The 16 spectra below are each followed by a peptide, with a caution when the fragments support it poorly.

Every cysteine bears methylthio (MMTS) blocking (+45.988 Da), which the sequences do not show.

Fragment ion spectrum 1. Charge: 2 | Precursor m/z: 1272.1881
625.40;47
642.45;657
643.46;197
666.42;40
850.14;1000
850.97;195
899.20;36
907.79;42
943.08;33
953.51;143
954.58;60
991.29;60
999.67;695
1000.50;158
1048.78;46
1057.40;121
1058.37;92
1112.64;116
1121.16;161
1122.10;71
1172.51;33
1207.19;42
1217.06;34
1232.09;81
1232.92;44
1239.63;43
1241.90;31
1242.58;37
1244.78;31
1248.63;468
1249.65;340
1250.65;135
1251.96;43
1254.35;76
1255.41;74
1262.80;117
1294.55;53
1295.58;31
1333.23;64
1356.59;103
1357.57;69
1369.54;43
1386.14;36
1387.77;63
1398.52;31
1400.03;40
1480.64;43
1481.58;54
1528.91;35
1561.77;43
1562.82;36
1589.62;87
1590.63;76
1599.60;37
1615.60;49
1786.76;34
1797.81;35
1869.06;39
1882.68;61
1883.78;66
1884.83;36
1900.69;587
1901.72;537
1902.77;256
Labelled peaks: y5+ (642.45), y8+ (953.51), y11+ (1248.63), y14++ (850.14), y16++ (943.08), y17++ (999.67), y18++ (1057.40), b9+ (991.29), b11+ (1294.55), b14+ (1589.62), b17+ (1900.69), y12-NH3+ (1387.77), b17-H2O+ (1882.68), a14+ (1561.77), y19++ or b10-NH3+ (1121.16), parent-H2O++ (1262.80), y5+ isotope (643.46), y8+ isotope (954.58), y11+ isotope (1249.65), b11+ isotope (1295.58), b14+ isotope (1590.63), b17+ isotope (1901.72)
Proposed sequence: ATEQDIADFFRPVVPVDIQLLR selected as M+1
Probability correct: 0.90
PTMs: none | Formula: C116H184N30O34 | Bond coverage: 8 of 21 | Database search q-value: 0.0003 | From protein: RRM domain-containing protein (BEMITA_LOCUS3482, A0A9P0CDV2) | Protein positions: 391-412 | Protein's organism: Bemisia tabaci | Observed mass: 2542.362 Da (M+1 peak)

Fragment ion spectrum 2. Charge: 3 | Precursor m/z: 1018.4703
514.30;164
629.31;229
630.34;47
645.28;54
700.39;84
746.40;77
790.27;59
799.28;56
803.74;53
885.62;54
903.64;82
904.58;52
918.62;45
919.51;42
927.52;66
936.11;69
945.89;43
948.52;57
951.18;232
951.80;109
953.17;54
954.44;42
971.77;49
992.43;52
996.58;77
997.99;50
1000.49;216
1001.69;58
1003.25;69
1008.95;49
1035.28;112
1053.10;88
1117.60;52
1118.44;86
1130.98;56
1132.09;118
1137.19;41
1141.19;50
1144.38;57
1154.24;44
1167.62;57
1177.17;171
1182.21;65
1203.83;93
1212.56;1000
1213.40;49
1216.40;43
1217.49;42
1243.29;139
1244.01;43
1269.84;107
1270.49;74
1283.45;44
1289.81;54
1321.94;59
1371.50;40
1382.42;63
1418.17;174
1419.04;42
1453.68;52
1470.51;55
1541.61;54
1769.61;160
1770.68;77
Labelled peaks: y6+ (629.31), y7+ (700.39), y8+ (799.28), y9+ (948.52), y10+ (1035.28), y12+ (1283.45), y22++ (1154.24), b7+ (645.28), b8+ (746.40), b12+ (1144.38), b13+ (1243.29), b14+ (1371.50), b15+ (1470.51), b16+ (1541.61), b18+ (1769.61), b18++ (885.62), b19++ (936.11), b23++ (1177.17), b24++ (1212.56), b20-H2O++ (1000.49), b22-H2O++ (1118.44), b24-H2O++ (1203.83), y5+ or b6+ (514.30), b21++ or y20-H2O++ (1053.10), b25++ or y24++ (1269.84), b28++ or y27-H2O++ (1418.17), y6+ isotope (630.34), b18+ isotope (1770.68)
Proposed sequence: AGAEQGMTPSDVVQVADITFSCVADPQAAK selected as M+1
Probability correct: 0.99
PTMs: only the fixed ones | Formula: C128H206N34O46S3 | Bond coverage: 14 of 29 | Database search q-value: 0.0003 | From protein: Cytokine-like nuclear factor N-PAC (BEMITA_LOCUS5251, A0A9P0A9U7) | Protein positions: 282-311 | Protein's organism: Bemisia tabaci | Observed mass: 3052.389 Da (M+1 peak)

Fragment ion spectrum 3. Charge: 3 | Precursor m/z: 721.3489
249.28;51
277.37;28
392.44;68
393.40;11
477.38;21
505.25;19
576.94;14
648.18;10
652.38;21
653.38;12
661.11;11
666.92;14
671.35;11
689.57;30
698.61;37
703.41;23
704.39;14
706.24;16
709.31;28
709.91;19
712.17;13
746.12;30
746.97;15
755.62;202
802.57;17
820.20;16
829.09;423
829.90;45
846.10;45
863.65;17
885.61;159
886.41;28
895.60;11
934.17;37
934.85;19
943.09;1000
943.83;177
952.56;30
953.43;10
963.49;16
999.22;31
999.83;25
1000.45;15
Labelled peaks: y5+ (709.31), y12++ (698.61), y13++ (755.62), y14++ (829.09), y15++ (885.61), y16++ (943.09), b2+ (277.37), b3+ (392.44), b5+ (652.38), b16++ (943.83), y12-H2O++ (689.57), y16-H2O++ (934.17), a2+ (249.28), a4+ (477.38), b3+ isotope (393.40), b5+ isotope (653.38)
Proposed sequence: YLDLFNNEATGVDNYREK selected as M+1
Probability correct: 0.95
PTMs: none | Formula: C95H141N25O33 | Bond coverage: 7 of 17 | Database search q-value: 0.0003 | From protein: Acidic leucine-rich nuclear phosphoprotein 32 family member A (BEMITA_LOCUS7845, A0A9P0ACN9) | Protein positions: 112-129 | Protein's organism: Bemisia tabaci | Observed mass: 2161.025 Da (M+1 peak)

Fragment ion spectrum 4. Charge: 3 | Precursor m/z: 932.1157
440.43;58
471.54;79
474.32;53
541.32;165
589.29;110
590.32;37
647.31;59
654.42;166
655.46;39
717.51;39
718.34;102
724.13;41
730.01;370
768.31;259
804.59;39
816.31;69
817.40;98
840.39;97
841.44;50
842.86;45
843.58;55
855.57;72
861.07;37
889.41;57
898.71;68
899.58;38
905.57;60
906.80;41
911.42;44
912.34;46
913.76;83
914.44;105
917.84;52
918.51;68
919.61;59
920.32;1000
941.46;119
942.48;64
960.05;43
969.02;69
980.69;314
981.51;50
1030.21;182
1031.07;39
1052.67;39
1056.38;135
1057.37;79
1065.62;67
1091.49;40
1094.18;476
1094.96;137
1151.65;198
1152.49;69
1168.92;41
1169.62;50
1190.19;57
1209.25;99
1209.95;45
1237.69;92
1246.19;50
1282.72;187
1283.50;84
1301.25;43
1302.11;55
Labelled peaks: y3+ (440.43), y4+ (541.32), y5+ (654.42), y6+ (840.39), y7+ (941.46), y8+ (1056.38), y9+ (1169.62), y15++ (980.69), y16++ (1030.21), y17++ (1065.62), y18++ (1094.18), y18+++ (730.01), y19+++ (768.31), y20++ (1209.25), y21++ (1282.72), b21++ (1246.19), b5-H2O+ (589.29), b6-NH3+ (647.31), b7-NH3+ (718.34), b8-H2O+ (816.31), b8-NH3+ (817.40), b10-H2O+ (1091.49), y19++ or y9-H2O+ (1151.65), b5-H2O+ isotope (590.32), y5+ isotope (655.46), y6+ isotope (841.44), y7+ isotope (942.48), y8+ isotope (1057.37)
Proposed sequence: QTFDDGAVFQKEEEIDTWLTHQR selected as M+1
Probability correct: 0.99
PTMs: none | Formula: C123H181N33O42 | Bond coverage: 15 of 22 | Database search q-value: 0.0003 | From protein: Uncharacterized protein (BEMITA_LOCUS3698, A0A9P0A5B5) | Protein positions: 296-318 | Protein's organism: Bemisia tabaci | Observed mass: 2793.325 Da (M+1 peak)

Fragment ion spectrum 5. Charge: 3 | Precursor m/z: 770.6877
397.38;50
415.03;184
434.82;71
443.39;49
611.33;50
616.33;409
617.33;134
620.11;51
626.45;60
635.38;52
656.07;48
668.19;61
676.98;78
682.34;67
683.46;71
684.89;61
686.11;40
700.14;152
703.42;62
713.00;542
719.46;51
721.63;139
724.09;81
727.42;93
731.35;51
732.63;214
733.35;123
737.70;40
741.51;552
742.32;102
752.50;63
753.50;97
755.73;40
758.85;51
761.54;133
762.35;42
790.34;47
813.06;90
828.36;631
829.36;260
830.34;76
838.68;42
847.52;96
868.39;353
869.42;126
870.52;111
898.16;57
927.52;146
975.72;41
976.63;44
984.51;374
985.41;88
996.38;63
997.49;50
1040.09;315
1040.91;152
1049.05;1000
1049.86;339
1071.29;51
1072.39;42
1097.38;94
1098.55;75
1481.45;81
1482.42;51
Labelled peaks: y5+ (616.33), y6+ (731.35), y7+ (828.36), y7++ (415.03), y14++ (813.06), y16++ (927.52), y17++ (984.51), y18++ (1049.05), b11++ (620.11), b12++ (676.98), b13+ (1481.45), b13++ (741.51), b15++ (847.52), y13-H2O++ (753.50), y18-H2O++ (1040.09), y5+ isotope (617.33), y7+ isotope (829.36), b13+ isotope (1482.42)
Proposed sequence: LVENNDTSHIDNEPDPNVMR selected as M+1
Probability correct: 0.99
PTMs: none | Formula: C94H149N29O37S | Bond coverage: 9 of 19 | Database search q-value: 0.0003 | From protein: Uncharacterized protein (BEMITA_LOCUS1646, A0A9P0A118) | Protein positions: 377-396 | Protein's organism: Bemisia tabaci | Observed mass: 2309.041 Da (M+1 peak)

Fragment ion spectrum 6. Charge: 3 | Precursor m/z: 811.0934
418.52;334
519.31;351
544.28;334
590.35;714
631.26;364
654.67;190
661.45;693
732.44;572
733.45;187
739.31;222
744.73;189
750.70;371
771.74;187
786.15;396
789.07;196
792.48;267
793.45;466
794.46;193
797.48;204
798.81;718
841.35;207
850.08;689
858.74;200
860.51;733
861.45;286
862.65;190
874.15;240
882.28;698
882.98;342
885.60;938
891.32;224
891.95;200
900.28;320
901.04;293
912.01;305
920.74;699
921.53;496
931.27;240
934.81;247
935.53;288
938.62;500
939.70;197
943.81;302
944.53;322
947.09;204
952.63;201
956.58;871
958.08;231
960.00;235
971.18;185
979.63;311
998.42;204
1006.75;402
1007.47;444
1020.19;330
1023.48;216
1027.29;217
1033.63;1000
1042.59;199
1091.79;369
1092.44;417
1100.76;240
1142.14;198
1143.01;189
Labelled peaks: y5+ (519.31), y6+ (590.35), y7+ (661.45), y8+ (732.44), y10+ (860.51), y21++ (979.63), y23++ (1100.76), b5+ (544.28), b6+ (631.26), b8+ (841.35), b14++ (750.70), b15++ (786.15), b17++ (850.08), b18++ (885.60), b20++ (956.58), b21++ (1007.47), b19-H2O++ (912.01), b22++ or y12-H2O+ (1042.59), y8+ isotope (733.45), y10+ isotope (861.45)
Proposed sequence: TEELASPLTSVIEEAGAAAATAVTK selected as M+1
Probability correct: 0.99
PTMs: none | Formula: C104H176N26O40 | Bond coverage: 12 of 24 | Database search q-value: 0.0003 | From protein: Uncharacterized protein (BEMITA_LOCUS14304, A0A9P0CFS5) | Protein positions: 177-201 | Protein's organism: Bemisia tabaci | Observed mass: 2430.258 Da (M+1 peak)

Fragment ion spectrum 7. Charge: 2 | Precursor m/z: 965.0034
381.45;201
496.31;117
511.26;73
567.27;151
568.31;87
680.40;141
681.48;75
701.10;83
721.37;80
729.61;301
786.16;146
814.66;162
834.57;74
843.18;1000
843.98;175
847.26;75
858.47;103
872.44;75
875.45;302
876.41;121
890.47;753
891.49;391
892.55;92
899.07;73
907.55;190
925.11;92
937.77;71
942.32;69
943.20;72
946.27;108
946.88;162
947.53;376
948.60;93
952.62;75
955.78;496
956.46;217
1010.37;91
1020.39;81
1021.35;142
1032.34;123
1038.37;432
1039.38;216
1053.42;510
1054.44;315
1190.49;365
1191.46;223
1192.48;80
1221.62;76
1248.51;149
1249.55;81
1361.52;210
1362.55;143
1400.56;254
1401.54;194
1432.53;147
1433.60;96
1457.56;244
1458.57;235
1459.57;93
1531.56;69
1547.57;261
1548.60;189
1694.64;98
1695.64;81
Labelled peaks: y4+ (496.31), y5+ (567.27), y6+ (680.40), y8+ (890.47), y9+ (1053.42), y10+ (1190.49), y12+ (1400.56), y12++ (701.10), y13+ (1457.56), y13++ (729.61), y14++ (786.16), y15++ (814.66), y16++ (843.18), y17++ (907.55), b9+ (875.45), b10+ (1038.37), b12+ (1248.51), b13+ (1361.52), b14+ (1432.53), b15+ (1547.57), b16+ (1694.64), y8-H2O+ (872.44), b6-NH3+ (511.26), b8-NH3+ (721.37), b10-H2O+ (1020.39), b10-NH3+ (1021.35), a9+ (847.26), a10+ (1010.37), parent-H2O++ (955.78), y6+ isotope (681.48), b9+ isotope (876.41), y8+ isotope (891.49), b10+ isotope (1039.38), y9+ isotope (1054.44), y10+ isotope (1191.46), b12+ isotope (1249.55), b13+ isotope (1362.55), y12+ isotope (1401.54), b14+ isotope (1433.60), y13+ isotope (1458.57), b15+ isotope (1548.60), b16+ isotope (1695.64)
Proposed sequence: NEGGLGPIHYPLLADFSK selected as M+1
Probability correct: 0.99
PTMs: none | Formula: C89H134N22O26 | Bond coverage: 14 of 17 | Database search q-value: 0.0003 | From protein: thioredoxin-dependent peroxiredoxin (BEMITA_LOCUS7083, A0A9P0ADA1) | Protein positions: 135-152 | Protein's organism: Bemisia tabaci | Observed mass: 1927.992 Da (M+1 peak)

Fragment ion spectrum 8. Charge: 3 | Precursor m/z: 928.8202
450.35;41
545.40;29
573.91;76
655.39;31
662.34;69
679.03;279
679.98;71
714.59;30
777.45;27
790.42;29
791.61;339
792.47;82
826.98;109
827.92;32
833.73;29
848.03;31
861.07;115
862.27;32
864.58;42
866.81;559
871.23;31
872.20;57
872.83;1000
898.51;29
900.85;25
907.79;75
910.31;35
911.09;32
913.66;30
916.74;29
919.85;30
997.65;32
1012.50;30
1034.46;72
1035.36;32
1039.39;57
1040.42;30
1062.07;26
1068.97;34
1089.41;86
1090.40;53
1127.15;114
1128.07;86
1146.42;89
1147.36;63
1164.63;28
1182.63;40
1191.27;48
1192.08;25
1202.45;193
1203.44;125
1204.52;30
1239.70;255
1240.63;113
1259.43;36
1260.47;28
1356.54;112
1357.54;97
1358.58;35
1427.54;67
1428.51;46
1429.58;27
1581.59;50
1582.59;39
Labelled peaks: y5+ (662.34), y6+ (790.42), y9+ (1089.41), y10+ (1146.42), y11+ (1259.43), y12++ (679.03), y14+ (1581.59), y14++ (791.61), y15++ (872.83), y20++ (1127.15), y22++ (1239.70), y22+++ (826.98), b10+ (1039.39), b11+ (1202.45), b13+ (1427.54), b16++ (848.03), y12+ or y24++ (1356.54), b10+ isotope (1040.42), y9+ isotope (1090.40), y10+ isotope (1147.36), b11+ isotope (1203.44), y11+ isotope (1260.47), b13+ isotope (1428.51), y14+ isotope (1582.59)
Proposed sequence: APHPQPGQLLYPQPLGPMAQPDKFR selected as M+1
Probability correct: 0.98
PTMs: none | Formula: C128H195N35O33S | Bond coverage: 10 of 24 | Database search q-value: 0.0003 | From protein: Uncharacterized protein (BEMITA_LOCUS10395, A0A9P0G2P0) | Protein positions: 96-120 | Protein's organism: Bemisia tabaci | Observed mass: 2783.439 Da (M+1 peak)

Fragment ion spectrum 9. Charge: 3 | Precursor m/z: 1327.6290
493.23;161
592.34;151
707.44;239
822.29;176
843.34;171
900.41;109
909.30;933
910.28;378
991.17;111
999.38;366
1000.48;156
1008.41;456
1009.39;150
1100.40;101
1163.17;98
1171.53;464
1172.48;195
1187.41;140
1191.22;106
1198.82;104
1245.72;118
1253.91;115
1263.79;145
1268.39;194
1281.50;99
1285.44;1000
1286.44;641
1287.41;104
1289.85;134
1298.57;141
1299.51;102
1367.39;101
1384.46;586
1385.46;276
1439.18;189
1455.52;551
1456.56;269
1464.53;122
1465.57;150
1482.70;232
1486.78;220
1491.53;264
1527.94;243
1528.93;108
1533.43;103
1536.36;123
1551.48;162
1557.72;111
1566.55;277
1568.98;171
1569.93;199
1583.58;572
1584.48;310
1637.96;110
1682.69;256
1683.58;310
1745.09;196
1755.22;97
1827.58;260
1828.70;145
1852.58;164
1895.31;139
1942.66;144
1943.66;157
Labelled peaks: y4+ (493.23), y5+ (592.34), y7+ (822.29), y8+ (909.30), y9+ (1008.41), y10+ (1171.53), y11+ (1285.44), y12+ (1384.46), y13+ (1455.52), y14+ (1583.58), y15+ (1682.69), y28++ (1491.53), y30++ (1568.98), y33++ (1755.22), b7+ (843.34), b8+ (900.41), b9+ (999.38), b10+ (1100.40), b11+ (1187.41), b14+ (1464.53), b15+ (1551.48), b18+ (1942.66), b23++ (1198.82), b25++ (1298.57), b28++ (1486.78), b29++ (1536.36), y11-NH3+ (1268.39), y14-NH3+ (1566.55), y8+ isotope (910.28), b9+ isotope (1000.48), y9+ isotope (1009.39), y10+ isotope (1172.48), y11+ isotope (1286.44), y12+ isotope (1385.46), y13+ isotope (1456.56), y14+ isotope (1584.48), y15+ isotope (1683.58), b18+ isotope (1943.66)
Proposed sequence: VENKDWAGVTSGGYSYIDANGLVQAVNYVSDDVNGFR selected as M+1
Probability correct: 0.85
Close rivals: VENKDWAGVTSGGYSYIDAN(deam)GLVQAVNYVSDDVNGFR, probability 0.10
The 1 Da shift has two readings: isotope or deamidation.
PTMs: none | Formula: C175H259N47O60 | Bond coverage: 20 of 36 | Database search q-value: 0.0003 | From protein: Cuticle protein 6 (BEMITA_LOCUS13567, A0A9P0CFI4) | Protein positions: 70-106 | Protein's organism: Bemisia tabaci | Observed mass: 3979.865 Da (M+1 peak)

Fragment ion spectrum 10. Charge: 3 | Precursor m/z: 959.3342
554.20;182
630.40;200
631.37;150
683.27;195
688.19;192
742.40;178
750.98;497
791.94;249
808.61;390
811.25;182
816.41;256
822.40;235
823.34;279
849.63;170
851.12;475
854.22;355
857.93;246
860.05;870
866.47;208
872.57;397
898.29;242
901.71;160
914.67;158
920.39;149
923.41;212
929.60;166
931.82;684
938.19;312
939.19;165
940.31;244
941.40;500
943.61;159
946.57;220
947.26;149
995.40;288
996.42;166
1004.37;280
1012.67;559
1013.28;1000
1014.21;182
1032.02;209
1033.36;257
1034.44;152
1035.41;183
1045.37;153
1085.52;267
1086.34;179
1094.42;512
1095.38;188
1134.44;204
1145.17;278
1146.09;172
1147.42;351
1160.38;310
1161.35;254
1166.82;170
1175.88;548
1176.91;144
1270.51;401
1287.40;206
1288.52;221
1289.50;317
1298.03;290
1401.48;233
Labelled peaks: y4+ (554.20), y5+ (683.27), y6+ (811.25), y7+ (898.29), y8+ (1013.28), y9+ (1160.38), y14++ (808.61), y15++ (866.47), y18++ (1012.67), y19++ (1094.42), y20++ (1175.88), y22++ (1298.03), b5+ (688.19), b6+ (851.12), b7+ (938.19), b16++ (931.82), b8+ or y8-H2O+ (995.40), b7+ isotope (939.19), y8+ isotope (1014.21)
Proposed sequence: CMPFYYSGCDGNGNNFDSQETCER selected as M+1
Probability correct: 0.99
PTMs: only the fixed ones | Formula: C115H163N31O42S7 | Bond coverage: 13 of 23 | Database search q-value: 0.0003 | From protein: Papilin (BEMITA_LOCUS2594, A0A9P0A3D7) | Protein positions: 1332-1355 | Protein's organism: Bemisia tabaci | Observed mass: 2874.981 Da (M+1 peak)

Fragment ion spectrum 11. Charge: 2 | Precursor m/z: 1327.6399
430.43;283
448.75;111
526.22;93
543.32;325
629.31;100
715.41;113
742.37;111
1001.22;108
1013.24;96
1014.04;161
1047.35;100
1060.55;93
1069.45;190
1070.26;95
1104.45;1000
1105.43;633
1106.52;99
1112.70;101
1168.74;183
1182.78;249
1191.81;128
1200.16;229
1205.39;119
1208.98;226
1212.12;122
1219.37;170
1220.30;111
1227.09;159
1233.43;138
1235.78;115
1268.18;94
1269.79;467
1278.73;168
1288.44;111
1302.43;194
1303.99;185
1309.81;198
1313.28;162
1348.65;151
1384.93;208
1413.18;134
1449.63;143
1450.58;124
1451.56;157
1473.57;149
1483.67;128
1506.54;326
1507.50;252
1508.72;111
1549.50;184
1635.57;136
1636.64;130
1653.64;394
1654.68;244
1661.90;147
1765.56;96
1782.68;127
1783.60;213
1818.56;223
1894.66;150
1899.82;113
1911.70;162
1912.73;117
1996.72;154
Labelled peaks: y5+ (543.32), y10+ (1047.35), y11+ (1104.45), y12+ (1219.37), y13+ (1348.65), y14+ (1449.63), y15+ (1506.54), y16+ (1653.64), y17+ (1782.68), y18+ (1911.70), y20++ (1069.45), y24++ (1269.79), b6+ (629.31), b7+ (742.37), b14+ (1549.50), y5-NH3+ (526.22), y18-NH3+ (1894.66), y20-H2O++ (1060.55), a16+ or y16-H2O+ (1635.57), y11+ isotope (1105.43), y12+ isotope (1220.30), y14+ isotope (1450.58), y15+ isotope (1507.50), y16+ isotope (1654.68), y18+ isotope (1912.73)
Proposed sequence: DALTDLLEEFGTEDGGFKGDLPEGK selected as M+1
Probability correct: 0.99
PTMs: none | Formula: C116H177N27O44 | Bond coverage: 13 of 24 | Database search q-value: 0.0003 | From protein: Pur-alpha (BEMITA_LOCUS5945, A0A9P0F0L1) | Protein positions: 169-193 | Protein's organism: Bemisia tabaci | Observed mass: 2653.265 Da (M+1 peak)

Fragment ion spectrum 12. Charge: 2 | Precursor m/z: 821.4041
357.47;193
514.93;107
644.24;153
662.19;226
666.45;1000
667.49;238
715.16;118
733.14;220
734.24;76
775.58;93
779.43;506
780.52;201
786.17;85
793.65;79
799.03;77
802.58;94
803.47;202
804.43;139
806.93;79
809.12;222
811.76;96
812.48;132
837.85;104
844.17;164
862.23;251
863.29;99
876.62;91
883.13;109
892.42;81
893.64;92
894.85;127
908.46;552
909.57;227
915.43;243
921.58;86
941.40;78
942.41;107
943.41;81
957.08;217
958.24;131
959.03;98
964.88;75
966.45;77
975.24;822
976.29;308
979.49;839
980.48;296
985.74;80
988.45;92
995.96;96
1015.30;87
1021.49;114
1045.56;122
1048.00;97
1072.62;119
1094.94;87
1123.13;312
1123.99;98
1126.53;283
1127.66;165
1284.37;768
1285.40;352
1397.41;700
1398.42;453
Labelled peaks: y6+ (666.45), y7+ (779.43), y8+ (908.46), y9+ (979.49), y10+ (1126.53), b4+ (514.93), b5+ (662.19), b6+ (733.14), b7+ (862.23), b8+ (975.24), b11+ (1284.37), b12+ (1397.41), b5-H2O+ (644.24), b6-H2O+ (715.16), b7-H2O+ (844.17), parent-H2O++ (811.76), y6+ isotope (667.49), b6+ isotope (734.24), y7+ isotope (780.52), b7+ isotope (863.29), y8+ isotope (909.57), b8+ isotope (976.29), y9+ isotope (980.48), y10+ isotope (1127.66), b11+ isotope (1285.40), b12+ isotope (1398.42)
Proposed sequence: SCDYFAEIPVIIPK selected as M+1
Probability correct: 0.99
PTMs: only the fixed ones | Formula: C76H117N15O21S2 | Bond coverage: 7 of 13 | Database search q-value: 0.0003 | From protein: Caprin-1 dimerization domain-containing protein (BEMITA_LOCUS8151, A0A9P0AAY3) | Protein positions: 209-222 | Protein's organism: Bemisia tabaci | Observed mass: 1640.794 Da (M+1 peak)

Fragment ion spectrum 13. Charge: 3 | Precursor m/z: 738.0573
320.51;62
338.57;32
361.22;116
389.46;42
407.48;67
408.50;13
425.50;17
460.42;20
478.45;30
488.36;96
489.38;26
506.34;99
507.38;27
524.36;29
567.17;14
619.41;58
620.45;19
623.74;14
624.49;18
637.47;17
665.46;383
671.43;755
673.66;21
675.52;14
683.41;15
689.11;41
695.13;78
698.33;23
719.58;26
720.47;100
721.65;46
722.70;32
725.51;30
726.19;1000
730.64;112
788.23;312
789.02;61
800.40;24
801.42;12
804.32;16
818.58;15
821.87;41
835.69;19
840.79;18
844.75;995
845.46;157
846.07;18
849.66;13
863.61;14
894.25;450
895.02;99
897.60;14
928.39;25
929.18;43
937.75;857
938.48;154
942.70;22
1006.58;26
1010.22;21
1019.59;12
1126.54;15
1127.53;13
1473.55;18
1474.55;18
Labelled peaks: y3+ (478.45), y5+ (720.47), y11++ (673.66), y12++ (730.64), y13++ (788.23), y14++ (844.75), y15++ (894.25), y16++ (937.75), y17+++ (671.43), b5+ (524.36), y3-H2O+ (460.42), b5-H2O+ (506.34), b18-H2O++ (1010.22), b5-H2O+ isotope (507.38), y5+ isotope (721.65)
Proposed sequence: EAHSVIDNVNIAIDEIFRR selected as M+1
Probability correct: 0.75
Close rivals: EAHSVIDN(deam)VNIAIDEIFRR, probability 0.10; EAHSVIDNVN(deam)IAIDEIFRR, probability 0.10
The 1 Da shift has two readings: isotope or deamidation.
From protein: Haloacid dehalogenase-like hydrolase domain-containing 5 (BEMITA_LOCUS2986, A0A9P0A0B6) | Protein positions: 394-412 | Protein's organism: Bemisia tabaci | Observed mass: 2211.150 Da (M+1 peak)

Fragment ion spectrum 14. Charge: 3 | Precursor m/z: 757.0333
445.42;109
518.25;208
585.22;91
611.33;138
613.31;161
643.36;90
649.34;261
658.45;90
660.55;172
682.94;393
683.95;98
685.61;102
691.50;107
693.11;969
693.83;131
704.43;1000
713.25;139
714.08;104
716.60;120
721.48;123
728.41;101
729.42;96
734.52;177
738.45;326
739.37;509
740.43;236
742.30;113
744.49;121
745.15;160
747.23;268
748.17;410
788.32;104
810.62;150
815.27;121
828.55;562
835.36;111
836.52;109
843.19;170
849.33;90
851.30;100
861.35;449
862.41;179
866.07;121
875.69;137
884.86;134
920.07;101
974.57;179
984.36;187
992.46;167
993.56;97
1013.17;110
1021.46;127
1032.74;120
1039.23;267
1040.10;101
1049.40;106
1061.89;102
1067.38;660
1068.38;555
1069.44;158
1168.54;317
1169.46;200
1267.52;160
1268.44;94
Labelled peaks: y5+ (518.25), y6+ (649.34), y7+ (748.17), y9+ (992.46), y11++ (611.33), y13++ (704.43), y15++ (828.55), y16++ (884.86), y19++ (1049.40), b6+ (613.31), b8+ (861.35), b15++ (810.62), b8+ isotope (862.41), y9+ isotope (993.56)
Proposed sequence: GISEIICVSVNDPFVMGAWGK selected as M+1
Probability correct: 0.99
PTMs: only the fixed ones | Formula: C101H158N24O29S3 | Bond coverage: 9 of 20 | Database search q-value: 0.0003 | From protein: Peroxiredoxin-5 (BEMITA_LOCUS13945, A0A9P0AQ96) | Protein positions: 117-137 | Protein's organism: Bemisia tabaci | Observed mass: 2268.078 Da (M+1 peak)

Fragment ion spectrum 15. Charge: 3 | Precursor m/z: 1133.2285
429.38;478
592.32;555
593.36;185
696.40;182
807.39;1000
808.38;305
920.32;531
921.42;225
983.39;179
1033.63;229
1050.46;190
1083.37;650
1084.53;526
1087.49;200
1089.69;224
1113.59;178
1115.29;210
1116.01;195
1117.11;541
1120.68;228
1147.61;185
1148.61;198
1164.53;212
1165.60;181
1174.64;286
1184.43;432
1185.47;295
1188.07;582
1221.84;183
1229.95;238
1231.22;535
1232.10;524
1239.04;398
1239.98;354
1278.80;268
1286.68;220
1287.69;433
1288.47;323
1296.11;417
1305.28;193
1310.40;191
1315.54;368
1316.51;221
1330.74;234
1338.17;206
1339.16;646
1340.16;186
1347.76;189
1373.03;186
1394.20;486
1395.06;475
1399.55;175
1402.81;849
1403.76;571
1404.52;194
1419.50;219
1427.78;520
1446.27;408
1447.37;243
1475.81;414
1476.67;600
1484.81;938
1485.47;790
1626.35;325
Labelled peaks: y4+ (429.38), y5+ (592.32), y7+ (807.39), y8+ (920.32), y9+ (1083.37), y10+ (1184.43), y11+ (1315.54), y12+ (1446.27), y19++ (1117.11), y20++ (1174.64), b9+ (1050.46), b22++ (1296.11), b25++ (1484.81), b28++ (1626.35), b10-H2O+ (1147.61), b23-H2O++ (1330.74), y5+ isotope (593.36), y7+ isotope (808.38), y8+ isotope (921.42), y9+ isotope (1084.53), y10+ isotope (1185.47), y11+ isotope (1316.51), y12+ isotope (1447.37)
Proposed sequence: QLIKPEELVN(deam)PNMDELSMMTYLSQYPNAK
Probability correct: 0.35
Close rivals: QLIKPEELVNPNMDELSMMTYLSQYPNAK selected as M+1, probability 0.35; Q(deam)LIKPEELVNPNMDELSMMTYLSQYPNAK, probability 0.10
The 1 Da shift has two readings: isotope or deamidation.
Observed mass: 3396.664 Da

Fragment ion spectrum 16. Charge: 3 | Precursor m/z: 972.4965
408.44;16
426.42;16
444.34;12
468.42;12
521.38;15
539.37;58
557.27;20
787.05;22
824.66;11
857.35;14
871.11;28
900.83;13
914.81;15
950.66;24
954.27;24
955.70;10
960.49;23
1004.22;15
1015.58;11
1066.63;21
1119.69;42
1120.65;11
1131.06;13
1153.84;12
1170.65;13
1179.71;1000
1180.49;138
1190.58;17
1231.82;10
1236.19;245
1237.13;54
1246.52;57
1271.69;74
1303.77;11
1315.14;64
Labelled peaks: y18++ (950.66), y20++ (1066.63), y22++ (1179.71), y23++ (1236.19), y24++ (1271.69), y25++ (1315.14), b6+ (557.27), b6-H2O+ (539.37)
Proposed sequence: ATISALPETMVSSVQAEIGEIEGKPDNK selected as M+1
Probability correct: 0.90
PTMs: none | Formula: C124H208N32O46S | Bond coverage: 6 of 27 | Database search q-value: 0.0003 | From protein: Mitochondrial proton/calcium exchanger protein (BEMITA_LOCUS7429, A0A9P0ACP7) | Protein positions: 438-465 | Protein's organism: Bemisia tabaci | Observed mass: 2914.468 Da (M+1 peak)

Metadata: Sampled organism(s): Bemisia tabaci. Adults ground in liquid nitrogen, TCA-acetone precipitation, urea solubilisation, DTT reduction, MMTS blocking, trypsin digestion, SPE desalting; nanoLC C18 on LTQ Orbitrap Velos, top-10 DDA, triplicate injections with blanks. Recorded for this sample: material: whole adult insects; medium: cotton seedlings. Digested with trypsin. The peptides were measured on LTQ Orbitrap Velos. Fragment tolerance: 0.5 m/z.